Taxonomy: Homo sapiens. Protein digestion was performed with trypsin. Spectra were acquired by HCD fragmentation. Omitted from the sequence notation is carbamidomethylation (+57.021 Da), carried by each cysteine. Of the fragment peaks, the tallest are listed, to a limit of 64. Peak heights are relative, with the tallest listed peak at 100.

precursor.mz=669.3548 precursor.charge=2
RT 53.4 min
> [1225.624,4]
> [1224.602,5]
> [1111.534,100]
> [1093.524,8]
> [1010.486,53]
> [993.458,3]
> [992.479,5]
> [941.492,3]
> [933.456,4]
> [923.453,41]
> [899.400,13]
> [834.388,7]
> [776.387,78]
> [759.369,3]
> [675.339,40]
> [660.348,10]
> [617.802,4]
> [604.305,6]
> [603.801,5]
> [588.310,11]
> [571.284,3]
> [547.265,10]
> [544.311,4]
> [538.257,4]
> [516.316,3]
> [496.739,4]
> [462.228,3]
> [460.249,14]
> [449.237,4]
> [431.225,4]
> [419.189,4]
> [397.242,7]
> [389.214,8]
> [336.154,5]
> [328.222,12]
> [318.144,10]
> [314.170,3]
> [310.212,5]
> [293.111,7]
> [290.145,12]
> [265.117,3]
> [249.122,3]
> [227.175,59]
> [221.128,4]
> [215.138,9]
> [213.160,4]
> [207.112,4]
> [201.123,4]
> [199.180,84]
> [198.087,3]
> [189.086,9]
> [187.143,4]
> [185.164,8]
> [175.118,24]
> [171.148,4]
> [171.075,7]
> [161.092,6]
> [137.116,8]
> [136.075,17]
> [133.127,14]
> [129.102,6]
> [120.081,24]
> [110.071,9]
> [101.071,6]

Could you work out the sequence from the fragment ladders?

The 2+ precursor ion, m/z 669.3548, has neutral mass 1336.695 Da.

y series, read from the C-terminus, starting from water plus a proton (19.018):
y1 175.118: +156.100 = R
y2 290.145: +115.027 = D
y3 389.214: +99.069 = V
y4 460.249: +71.035 = A
y5 588.310: +128.061 = Q
y6 675.339: +87.029 = S
y7 776.387: +101.048 = T
y8 923.453: +147.066 = F
y9 1010.486: +87.033 = S
y10 1111.534: +101.048 = T
From the final y ion to the whole peptide (MH+): 226.17 = possibly L/I + L/I

b ions read from the N-terminal end; the starting point is a proton (1.007):
b2 227.175: +226.168 = possibly L/I + L/I
b3 328.222: +101.047 = T

The steps fix {226.168}TSFTSQAVDR, where a mass stands for residues that they leave open.

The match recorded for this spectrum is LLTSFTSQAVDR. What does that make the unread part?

LL weighs 226.168, for the gap of 226.168.
Total: 1336.699 Da calculated, 1336.695 Da from the precursor.

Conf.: confident
Assignments: y1 (175.118) | y2 (290.145) | y3 (389.214) | y4 (460.249) | y5 (588.310) | y6 (675.339) | y7 (776.387) | y8 (923.453) | y8++ (462.228) | y9 (1010.486) | y10 (1111.534) | b2 (227.175) | b3 (328.222) | y5-NH3 (571.284) | y9-H2O (992.479) | y9-NH3 (993.458) | y9-H2O++ (496.739) | y10-H2O (1093.524) | y10-H2O++ (547.265) | y11-H2O++ (603.801) | b3-H2O (310.212) | b4-H2O (397.242) | b5-H2O (544.311) | a2 (199.180) | parent-H2O++ (660.348) | TS-CO internal (161.092) | TS-H2O internal (171.075) | LT-CO internal (187.143) | TS internal (189.086) | LT internal (215.138) | FT-CO internal (221.128) | FT internal (249.122) | TSF-H2O internal (318.144) | TSF internal (336.154) | LTSF internal (449.237) | Q immonium (101.071) | F immonium (120.081) | y11-H2O++ 13C (604.305)